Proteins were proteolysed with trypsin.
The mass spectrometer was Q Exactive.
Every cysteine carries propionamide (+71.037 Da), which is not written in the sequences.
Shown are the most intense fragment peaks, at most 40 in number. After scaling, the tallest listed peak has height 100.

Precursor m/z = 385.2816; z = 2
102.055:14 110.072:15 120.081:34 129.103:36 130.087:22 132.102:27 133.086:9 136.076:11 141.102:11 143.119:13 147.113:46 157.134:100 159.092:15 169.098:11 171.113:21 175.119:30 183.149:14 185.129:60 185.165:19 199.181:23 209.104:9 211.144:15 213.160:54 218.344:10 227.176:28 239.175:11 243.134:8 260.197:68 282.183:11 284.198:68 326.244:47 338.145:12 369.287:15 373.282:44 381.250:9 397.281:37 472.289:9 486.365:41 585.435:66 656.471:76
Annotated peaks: 129.103 = y1-18; 130.087 = y1-17; 143.119 = internal AV-28; 147.113 = y1; 157.134 = a2; 171.113 = internal AV; 185.129 = b2; 185.165 = internal VL-28; 199.181 = internal LL-28; 213.160 = internal VL; 227.176 = internal LL; 260.197 = y2; 284.198 = b3; 326.244 = internal VLL; 369.287 = a4; 373.282 = y3; 397.281 = b4; 486.365 = y4; 585.435 = y5; 656.471 = y6
Proposed peptide: LAVLLLK (low); or IAVLLIK (low)